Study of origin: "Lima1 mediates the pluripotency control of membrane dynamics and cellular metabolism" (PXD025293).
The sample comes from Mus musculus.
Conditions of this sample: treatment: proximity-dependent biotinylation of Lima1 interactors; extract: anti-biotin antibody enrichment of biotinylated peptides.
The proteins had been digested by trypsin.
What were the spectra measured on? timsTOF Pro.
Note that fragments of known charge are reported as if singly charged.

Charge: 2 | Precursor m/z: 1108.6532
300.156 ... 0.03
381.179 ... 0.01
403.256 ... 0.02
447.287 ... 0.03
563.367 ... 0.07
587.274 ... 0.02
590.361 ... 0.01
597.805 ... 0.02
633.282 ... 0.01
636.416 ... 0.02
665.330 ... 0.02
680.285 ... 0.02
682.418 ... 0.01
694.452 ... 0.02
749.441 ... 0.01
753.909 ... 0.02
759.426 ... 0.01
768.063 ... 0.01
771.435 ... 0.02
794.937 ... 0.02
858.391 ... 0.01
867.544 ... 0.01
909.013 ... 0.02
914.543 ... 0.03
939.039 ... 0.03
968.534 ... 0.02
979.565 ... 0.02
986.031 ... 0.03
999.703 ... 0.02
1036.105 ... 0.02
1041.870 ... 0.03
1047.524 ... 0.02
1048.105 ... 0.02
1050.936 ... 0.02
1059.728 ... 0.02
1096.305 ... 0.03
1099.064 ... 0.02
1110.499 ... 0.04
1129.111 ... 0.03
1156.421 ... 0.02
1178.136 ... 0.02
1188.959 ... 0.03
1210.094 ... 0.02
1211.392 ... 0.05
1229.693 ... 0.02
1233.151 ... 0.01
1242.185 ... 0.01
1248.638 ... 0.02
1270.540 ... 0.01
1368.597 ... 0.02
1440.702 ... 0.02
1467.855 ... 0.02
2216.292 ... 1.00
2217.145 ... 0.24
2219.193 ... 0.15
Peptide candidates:
1. KVHVVWVNIGGLHAAVYLLK (prob. 60%)
Neutral mass: 2215.292 Da
Fragment matches: 563.367 (b5) | 749.441 (b6) | 914.543 (y8) | 1036.105 (y19-NH3 2+) | 1467.855 (y14)